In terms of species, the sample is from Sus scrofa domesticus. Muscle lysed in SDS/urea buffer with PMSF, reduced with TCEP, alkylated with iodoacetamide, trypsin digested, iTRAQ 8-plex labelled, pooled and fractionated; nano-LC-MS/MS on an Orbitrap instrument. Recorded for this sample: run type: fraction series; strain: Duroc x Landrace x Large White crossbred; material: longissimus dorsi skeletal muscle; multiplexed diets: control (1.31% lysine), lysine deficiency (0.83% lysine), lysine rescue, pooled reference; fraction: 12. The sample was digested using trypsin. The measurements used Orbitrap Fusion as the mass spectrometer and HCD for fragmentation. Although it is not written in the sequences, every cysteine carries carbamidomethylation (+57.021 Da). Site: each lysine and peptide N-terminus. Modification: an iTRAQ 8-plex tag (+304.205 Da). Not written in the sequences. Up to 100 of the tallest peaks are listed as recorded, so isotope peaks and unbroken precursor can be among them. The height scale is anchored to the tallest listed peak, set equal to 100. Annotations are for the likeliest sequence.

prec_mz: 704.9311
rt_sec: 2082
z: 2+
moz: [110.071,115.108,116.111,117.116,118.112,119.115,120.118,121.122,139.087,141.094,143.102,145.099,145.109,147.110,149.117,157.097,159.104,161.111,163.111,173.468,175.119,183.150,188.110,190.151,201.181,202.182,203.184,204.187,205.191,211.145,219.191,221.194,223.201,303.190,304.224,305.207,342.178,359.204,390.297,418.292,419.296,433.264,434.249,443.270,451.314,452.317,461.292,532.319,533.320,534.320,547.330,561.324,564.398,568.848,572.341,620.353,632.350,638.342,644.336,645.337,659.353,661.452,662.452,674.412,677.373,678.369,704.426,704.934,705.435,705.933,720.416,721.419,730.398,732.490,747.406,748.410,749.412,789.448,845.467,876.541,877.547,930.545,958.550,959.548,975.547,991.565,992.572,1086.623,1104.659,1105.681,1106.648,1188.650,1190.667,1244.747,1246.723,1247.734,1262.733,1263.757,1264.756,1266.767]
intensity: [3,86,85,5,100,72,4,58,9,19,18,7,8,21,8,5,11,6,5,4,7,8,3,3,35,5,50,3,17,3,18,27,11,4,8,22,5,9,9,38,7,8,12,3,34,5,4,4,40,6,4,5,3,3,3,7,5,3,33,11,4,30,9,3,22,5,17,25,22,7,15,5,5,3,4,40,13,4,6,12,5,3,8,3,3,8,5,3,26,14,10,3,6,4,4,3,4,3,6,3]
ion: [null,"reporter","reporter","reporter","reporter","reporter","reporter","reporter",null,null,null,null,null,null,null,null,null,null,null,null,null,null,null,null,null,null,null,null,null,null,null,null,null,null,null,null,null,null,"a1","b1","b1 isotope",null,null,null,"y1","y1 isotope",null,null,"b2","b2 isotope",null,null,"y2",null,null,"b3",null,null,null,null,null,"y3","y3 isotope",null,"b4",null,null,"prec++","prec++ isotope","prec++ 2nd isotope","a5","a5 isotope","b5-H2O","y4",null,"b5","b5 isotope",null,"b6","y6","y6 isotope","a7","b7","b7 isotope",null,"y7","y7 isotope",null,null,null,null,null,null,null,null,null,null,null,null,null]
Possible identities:
- LDSGAPIK, 99%
Modifications: only the fixed ones
Chemical formula: C49[13C]14H109N15[15N]2O18
Calculated mass: 1407.8547 Da
Backbone bonds with an ion: 7 of 7
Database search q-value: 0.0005
Measured neutral mass: 1407.848 Da
Termini: one end was not made by the enzyme
Order not shown by the fragments: none